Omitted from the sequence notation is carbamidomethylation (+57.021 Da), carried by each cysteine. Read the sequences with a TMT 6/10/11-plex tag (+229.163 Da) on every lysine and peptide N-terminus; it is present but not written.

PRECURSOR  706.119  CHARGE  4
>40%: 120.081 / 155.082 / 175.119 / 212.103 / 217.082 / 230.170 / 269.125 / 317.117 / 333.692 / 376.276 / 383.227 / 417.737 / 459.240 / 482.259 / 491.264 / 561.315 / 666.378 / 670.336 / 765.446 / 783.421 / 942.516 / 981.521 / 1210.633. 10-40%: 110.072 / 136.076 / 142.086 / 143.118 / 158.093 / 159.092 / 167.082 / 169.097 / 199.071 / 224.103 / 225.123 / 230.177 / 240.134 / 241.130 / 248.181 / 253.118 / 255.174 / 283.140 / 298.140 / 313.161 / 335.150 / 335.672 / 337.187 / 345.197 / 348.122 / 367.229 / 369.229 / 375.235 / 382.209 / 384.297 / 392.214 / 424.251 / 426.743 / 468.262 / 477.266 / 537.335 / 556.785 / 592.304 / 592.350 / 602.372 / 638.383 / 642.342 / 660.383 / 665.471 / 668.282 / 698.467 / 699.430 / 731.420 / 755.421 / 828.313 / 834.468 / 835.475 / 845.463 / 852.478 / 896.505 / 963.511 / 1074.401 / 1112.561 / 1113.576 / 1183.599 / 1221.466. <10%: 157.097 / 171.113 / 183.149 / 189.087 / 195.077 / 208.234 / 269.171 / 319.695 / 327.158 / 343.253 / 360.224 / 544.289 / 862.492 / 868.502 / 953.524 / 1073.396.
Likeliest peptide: HGLEVSEMAVSELPGNPNAVWTVR
Probability: 99%
Chemical formula: C121[13C]4H198N33[15N]O38S; Theoretical neutral mass: 2820.4432 Da; Explained intensity: 62%; Bonds covered: 18 of 23; Measured neutral mass: 2820.447 Da; Order not fixed by the main ion series: V10-L13, G15-N16, T22-V23
Identified fragments: immonium H at 110.072 | int(GL-CO) at 143.118 | int(PG) at 155.082 | y1-NH3 at 158.093 | immonium W at 159.092 | int(GL) at 171.113 | y1 at 175.119 | int(SE-CO) at 189.087 | int(SE-H2O) at 199.071 | int(NP) at 212.103 | int(SE) at 217.082 | tag ion at 230.170 | int(PGN) at 269.125 | b3(2+) at 269.171 | int(PNA) at 283.140 | b4(2+) at 333.692 | int(SEM) at 348.122 | b1 at 367.229 | y3 at 375.235 | int(LPGN) at 382.209 | b5(2+) at 383.227 | b6-H2O(2+) at 417.737 | b2 at 424.251 | b6(2+) at 426.743 | b7-H2O(2+) at 482.259 | b7(2+) at 491.264 | b3 at 537.335 | y4-NH3 at 544.289 | b8(2+) at 556.785 | y4 at 561.315 | b9(2+) at 592.304 | a4 at 638.383 | y5 at 660.383 | b4 at 666.378 | y6 at 731.420 | b5 at 765.446 | b6-H2O at 834.468 | b6-H2O 13C at 835.475 | y7 at 845.463 | b6 at 852.478 | y8 at 942.516 | a7 at 953.524 | b7-H2O at 963.511 | b7 at 981.521 | b8 at 1112.561 | y10 at 1113.576 | b9 at 1183.599 | y11 at 1210.633

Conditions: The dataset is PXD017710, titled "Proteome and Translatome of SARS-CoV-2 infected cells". The sample originates from Homo sapiens. Sample conditions: run type: fraction series; material: cells; fraction: 5. Peptides were generated by digestion with trypsin. The measurements used Q Exactive HF as the mass spectrometer and HCD for fragmentation.